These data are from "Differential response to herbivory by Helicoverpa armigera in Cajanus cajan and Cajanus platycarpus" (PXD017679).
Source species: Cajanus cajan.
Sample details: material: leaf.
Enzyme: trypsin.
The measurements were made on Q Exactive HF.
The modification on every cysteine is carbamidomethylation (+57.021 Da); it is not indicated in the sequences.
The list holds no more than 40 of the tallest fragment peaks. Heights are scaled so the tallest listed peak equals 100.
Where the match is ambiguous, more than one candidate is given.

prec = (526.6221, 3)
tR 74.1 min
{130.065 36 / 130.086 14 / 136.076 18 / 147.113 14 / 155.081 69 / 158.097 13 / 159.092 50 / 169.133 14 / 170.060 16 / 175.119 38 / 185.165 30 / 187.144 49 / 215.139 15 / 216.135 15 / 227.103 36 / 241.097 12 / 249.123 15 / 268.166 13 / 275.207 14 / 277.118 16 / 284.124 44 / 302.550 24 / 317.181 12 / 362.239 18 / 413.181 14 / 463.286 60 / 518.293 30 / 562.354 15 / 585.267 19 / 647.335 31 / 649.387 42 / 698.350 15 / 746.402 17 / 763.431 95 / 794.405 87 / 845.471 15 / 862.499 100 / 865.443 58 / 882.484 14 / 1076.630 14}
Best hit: GPEFATIVNSVTSKK 0.99
Theoretical neutral mass: 1576.8461 Da; Error: -1.0 ppm; Cleavages seen: 11 of 14; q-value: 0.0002; Protein match: Triosephosphate isomerase, chloroplastic (KK1_010253, A0A151TVE0)
Fragment annotation: y1+ +K at 147.113, y2+ +K at 275.207, y3+ +S at 362.239, y4+ +T at 463.286, y5+ +V at 562.354, y6+ +S at 649.387, y7+ +N at 763.431, y8+ +V at 862.499, y10+ +TI at 1076.630, b2+ +GP at 155.081, b3+ +E at 284.124, y1-NH3+ at 130.086, y7-NH3+ at 746.402, y8-NH3+ at 845.471, b4-H2O+ at 413.181, b6-H2O+ at 585.267, b7-H2O+ at 698.350, TI-CO internal at 187.144, TI internal at 215.139, SK internal at 216.135, PE internal at 227.103, EF-CO internal at 249.123, EF internal at 277.118, TSK internal at 317.181
Likely also present: WAFETLER, 2+, precursor 526.26. Ions: y1+ at 175.119, y4+ at 518.293, y5+ at 647.335, y6+ at 794.405, y7+ at 865.443